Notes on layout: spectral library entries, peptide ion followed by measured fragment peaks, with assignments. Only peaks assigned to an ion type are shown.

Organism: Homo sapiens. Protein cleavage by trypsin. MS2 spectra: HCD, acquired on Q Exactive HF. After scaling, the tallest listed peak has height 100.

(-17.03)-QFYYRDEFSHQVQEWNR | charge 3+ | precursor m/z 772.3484
159.092|15.8 = Imm-W
175.119|26.3 = y1
197.104|5.6 = internal SH-28
200.139|6.6 = internal QV-28
225.099|5.3 = internal SH
228.134|6.5 = internal QV
235.107|5.9 = internal FS
266.124|8.4 = internal HQ
289.161|6.6 = y2
471.232|5.4 = y7-18^2+
475.243|22.9 = y3
548.772|14.0 = y8^2+
592.281|5.3 = y9^2+
604.280|24.3 = y4
669.784|8.9 = b10-18^2+
678.786|20.6 = b10^2+
714.329|7.5 = y5-18
715.312|14.0 = y5-17
732.342|68.4 = y5
742.815|46.9 = b11^2+
743.315|49.4 = b11^2+ 13C
766.674|34.0 = precursor-17^3+
792.347|16.9 = b12^2+
831.411|100.0 = y6
856.364|20.6 = b6
856.890|8.0 = y13-18^2+
857.383|21.1 = y13-17^2+
920.900|7.6 = b14^2+
941.457|8.7 = y7-18
942.447|23.6 = y7-17
959.470|69.5 = y7
985.404|31.1 = b7
1096.526|9.1 = y8
1132.472|24.2 = b8
1183.563|5.4 = y9
1191.505|19.6 = a9
1201.500|25.9 = b9-18
1202.479|18.5 = b9-17
1219.506|72.0 = b9
1356.567|23.7 = b10
Match probability: 99%

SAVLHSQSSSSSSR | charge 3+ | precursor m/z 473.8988
110.071|24.0 = Imm-H
112.087|9.1 = Imm-R-17
129.112|6.8 = Imm-R
131.082|49.3 = a2
141.066|10.2 = b2-18
157.109|7.7 = y1-18
158.093|26.1 = y1-17
159.077|32.1 = b2
175.119|100.0 = y1
230.150|8.8 = a3
349.185|6.4 = y3
350.219|7.0 = internal VLH
436.219|11.9 = y4
516.228|7.8 = y10-18^2+
523.245|18.1 = y5
525.239|17.2 = y10^2+
581.781|4.7 = y11^2+
610.280|9.4 = y6
622.298|7.4 = y12-18^2+
631.308|14.3 = y12^2+
666.828|5.1 = y13^2+
697.310|9.7 = y7
825.384|8.1 = y8
895.366|4.4 = y9-17
912.404|23.4 = y9
Match probability: 99%

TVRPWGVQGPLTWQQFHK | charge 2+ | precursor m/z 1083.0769
159.092|8.3 = Imm-W
173.129|10.6 = a2
201.124|10.9 = b2
266.162|20.8 = y2-18
284.172|44.2 = y2
357.226|23.8 = b3
431.240|22.6 = y3
559.297|12.4 = y4
687.361|13.2 = y5
796.453|16.4 = b7
867.963|10.3 = b15^2+
873.433|16.7 = y6
924.502|20.9 = b8
941.481|9.6 = b16^2+
974.506|17.0 = y16-17^2+
981.527|10.9 = b9
1001.508|9.1 = b17-17^2+
1010.027|26.8 = b17^2+
1010.526|37.3 = b17^2+ 13C
1074.069|58.3 = precursor-18^2+
1074.566|100.0 = precursor-17^2+
1191.674|22.5 = b11
1241.654|17.4 = y10
1292.722|20.7 = b12
1478.795|18.6 = b13
1606.862|21.5 = b14
1734.918|25.1 = b15
1808.954|12.8 = y15
1853.990|25.1 = a16
1882.002|51.1 = b16
Match probability: 99%